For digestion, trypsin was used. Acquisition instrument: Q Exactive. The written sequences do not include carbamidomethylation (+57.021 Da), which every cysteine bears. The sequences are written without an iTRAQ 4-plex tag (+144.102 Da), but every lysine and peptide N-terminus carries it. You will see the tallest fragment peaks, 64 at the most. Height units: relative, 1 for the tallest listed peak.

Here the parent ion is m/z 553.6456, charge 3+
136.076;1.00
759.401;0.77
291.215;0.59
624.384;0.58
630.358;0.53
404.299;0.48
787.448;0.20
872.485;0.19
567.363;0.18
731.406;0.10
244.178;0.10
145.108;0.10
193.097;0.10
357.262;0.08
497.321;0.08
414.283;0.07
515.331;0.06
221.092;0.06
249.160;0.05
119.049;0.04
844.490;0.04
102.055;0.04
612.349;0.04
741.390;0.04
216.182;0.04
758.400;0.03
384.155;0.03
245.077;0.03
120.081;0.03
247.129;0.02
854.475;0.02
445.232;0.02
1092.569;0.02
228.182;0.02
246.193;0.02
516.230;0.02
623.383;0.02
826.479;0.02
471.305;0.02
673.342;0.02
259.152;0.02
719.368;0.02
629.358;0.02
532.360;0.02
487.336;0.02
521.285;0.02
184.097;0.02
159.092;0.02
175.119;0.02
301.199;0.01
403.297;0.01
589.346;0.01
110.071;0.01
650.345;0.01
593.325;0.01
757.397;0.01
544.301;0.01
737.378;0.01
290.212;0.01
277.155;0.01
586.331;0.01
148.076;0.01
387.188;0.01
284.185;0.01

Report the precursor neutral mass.
The m/z less the proton mass (1.00728), all multiplied by 3, is 1657.915 Da.

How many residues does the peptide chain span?
The peptide is 12 residues long.

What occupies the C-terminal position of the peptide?
That is lysine (K).

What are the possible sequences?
{"VLGTDELYGYLK": "99%"}

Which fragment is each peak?
136.076 → immonium Y
759.401 → b6+
291.215 → y1+
624.384 → y4+
630.358 → b5+
404.299 → y2+
787.448 → y5+
872.485 → b7+
567.363 → y3+
731.406 → a6+
244.178 → b1+
145.108 → intact tag
193.097 → internal YG-CO
357.262 → b2+
497.321 → b4-H2O+
414.283 → b3+
515.331 → b4+
221.092 → internal YG
249.160 → internal LY-CO
844.490 → a7+
102.055 → immonium E
612.349 → b5-H2O+
741.390 → b6-H2O+
216.182 → a1+
384.155 → internal YGY
245.077 → internal DE
854.475 → b7-H2O+
1092.569 → b9+
487.336 → a4+
277.155 → internal LY
387.188 → internal LGTD
284.185 → y3++

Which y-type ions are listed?
y1, y2, y3, y4 and y5.

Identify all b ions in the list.
b1, b2, b3, b4, b5, b6, b7 and b9.

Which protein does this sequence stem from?
Casein kinase II subunit alpha' (Csnk2a2, O54833), residues 249 to 260 (not unique: other genes encoding it, 1).